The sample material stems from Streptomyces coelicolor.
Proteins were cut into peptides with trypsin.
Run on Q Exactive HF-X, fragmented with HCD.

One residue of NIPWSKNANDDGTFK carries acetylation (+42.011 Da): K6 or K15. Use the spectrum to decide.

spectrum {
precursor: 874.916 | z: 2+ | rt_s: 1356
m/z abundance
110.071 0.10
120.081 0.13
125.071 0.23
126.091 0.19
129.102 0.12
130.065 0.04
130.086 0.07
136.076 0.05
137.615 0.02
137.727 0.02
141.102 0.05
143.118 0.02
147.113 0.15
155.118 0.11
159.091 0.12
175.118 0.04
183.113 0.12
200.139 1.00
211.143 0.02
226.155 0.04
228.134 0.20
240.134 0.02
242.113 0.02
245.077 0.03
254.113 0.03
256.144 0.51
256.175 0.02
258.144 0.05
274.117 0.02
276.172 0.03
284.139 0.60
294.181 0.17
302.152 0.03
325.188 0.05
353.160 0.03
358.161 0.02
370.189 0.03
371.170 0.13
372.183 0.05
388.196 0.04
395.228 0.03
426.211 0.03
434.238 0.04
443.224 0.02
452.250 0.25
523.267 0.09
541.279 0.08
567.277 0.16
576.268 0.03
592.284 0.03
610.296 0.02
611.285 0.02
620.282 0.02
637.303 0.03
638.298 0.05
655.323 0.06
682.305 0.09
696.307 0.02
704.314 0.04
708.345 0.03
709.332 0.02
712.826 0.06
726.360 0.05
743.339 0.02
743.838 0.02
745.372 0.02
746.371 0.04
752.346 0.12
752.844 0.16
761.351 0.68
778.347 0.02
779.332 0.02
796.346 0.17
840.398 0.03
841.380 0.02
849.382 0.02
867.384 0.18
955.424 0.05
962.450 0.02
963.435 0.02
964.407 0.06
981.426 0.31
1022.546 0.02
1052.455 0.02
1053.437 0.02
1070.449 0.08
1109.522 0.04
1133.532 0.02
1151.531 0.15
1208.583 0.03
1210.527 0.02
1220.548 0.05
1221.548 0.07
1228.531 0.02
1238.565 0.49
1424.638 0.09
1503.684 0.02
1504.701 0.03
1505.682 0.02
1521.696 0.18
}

The residue carrying it is K6: NIPWSK(+42.01)NANDDGTFK. Supporting ion data: y4 at 452.250, y8 at 867.384 and y9 at 981.426. Fit: K6, not K15.

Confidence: 99%
Peak assignments: {"immonium F": 120.081, "immonium K(ac)-NH3": 126.091, "y1-H2O": 129.102, "y1-NH3": 130.086, "immonium K(ac)": 143.118, "y1": 147.113, "immonium W": 159.091, "a2": 200.139, "int IP": 211.143, "b2": 228.134, "int SK(+42.01)-H2O": 240.134, "int PW-CO": 256.144, "int SK(+42.01)": 258.144, "int WS": 274.117, "y2-H2O": 276.172, "int PW": 284.139, "y2": 294.181, "b3": 325.188, "int PWS-H2O": 353.160, "int PWS": 371.170, "y3": 395.228, "y4-H2O": 434.238, "int SK(+42.01)NA": 443.224, "y4": 452.250, "int PWSK(+42.01)": 541.279, "y5": 567.277, "y10^2": 576.268, "int PWSK(+42.01)N": 655.323, "y6": 682.305, "y12-NH3^2": 704.314, "y12^2": 712.826, "int PWSK(+42.01)NA": 726.360, "y13-H2O^2": 752.346, "y13-NH3^2": 752.844, "y13^2": 761.351, "y7": 796.346, "y8": 867.384, "y9-NH3": 964.407, "y9": 981.426, "y10": 1151.531, "y11-H2O": 1220.548, "y11-H2O+i": 1221.548, "y11": 1238.565, "y12": 1424.638, "y13-H2O": 1503.684, "y13": 1521.696}